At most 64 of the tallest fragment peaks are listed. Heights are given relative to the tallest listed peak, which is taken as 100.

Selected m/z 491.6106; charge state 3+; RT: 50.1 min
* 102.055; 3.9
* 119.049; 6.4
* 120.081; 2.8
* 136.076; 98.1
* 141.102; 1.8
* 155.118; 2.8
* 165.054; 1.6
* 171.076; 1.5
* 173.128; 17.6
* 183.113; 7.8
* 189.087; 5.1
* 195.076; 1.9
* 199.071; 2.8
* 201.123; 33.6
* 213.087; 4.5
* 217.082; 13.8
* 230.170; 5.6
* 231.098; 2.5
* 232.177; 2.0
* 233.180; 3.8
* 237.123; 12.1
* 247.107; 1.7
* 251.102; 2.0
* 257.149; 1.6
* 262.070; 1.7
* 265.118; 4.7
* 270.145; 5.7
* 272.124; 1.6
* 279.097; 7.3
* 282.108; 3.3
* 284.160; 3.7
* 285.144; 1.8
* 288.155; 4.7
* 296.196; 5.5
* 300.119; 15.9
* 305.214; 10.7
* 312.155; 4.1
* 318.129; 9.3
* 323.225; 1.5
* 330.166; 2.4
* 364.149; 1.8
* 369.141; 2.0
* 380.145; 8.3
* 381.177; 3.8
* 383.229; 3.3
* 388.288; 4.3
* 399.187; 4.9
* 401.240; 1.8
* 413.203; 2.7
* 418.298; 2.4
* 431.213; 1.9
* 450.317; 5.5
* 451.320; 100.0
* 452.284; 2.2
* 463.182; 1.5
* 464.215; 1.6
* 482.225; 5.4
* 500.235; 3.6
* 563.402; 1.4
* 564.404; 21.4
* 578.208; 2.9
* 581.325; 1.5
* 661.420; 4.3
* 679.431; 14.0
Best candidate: LSISETYDLK[TMTpro], probability 99%
Calculated monoisotopic mass: 1471.8095 Da
Explained intensity: 82%
Protein: Alpha-1-antiproteinase (SERPINA1, P34955)
Location: 313-322
Taxon: Bos taurus
Measured neutral mass: 1471.810 Da
Residues the ladder does not order: L1-S2, I3-S4, E5-Y7
Labelled peaks:
- 451.320: y1
- 136.076: immonium Y
- 201.123: b2
- 564.404: y2
- 173.128: a2
- 300.119: internal SET-H2O
- 679.431: y3
- 217.082: internal SE
- 237.123: internal TY-CO
- 305.214: intact tag
- 318.129: internal SET
- 380.145: internal TYD
- 183.113: b2-H2O
- 279.097: internal YD
- 270.145: internal SIS-H2O
- 296.196: b3-H2O
- 189.087: internal SE-CO
- 288.155: internal SIS
- 265.118: internal TY
- 213.087: internal ET-H2O
- 661.420: y3-H2O
- 312.155: internal ISE-H2O
- 102.055: immonium E
- 383.229: b4-H2O
- 199.071: internal SE-H2O
- 231.098: internal ET
- 330.166: internal ISE
- 251.102: internal YD-CO
- 431.213: internal ISET
- 401.240: b4
- 247.107: internal TY-H2O

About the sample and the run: Source species: Homo sapiens. Sample details: strain: PC3; fraction: 5. Protein cleavage by trypsin. Measured on Q Exactive (HCD).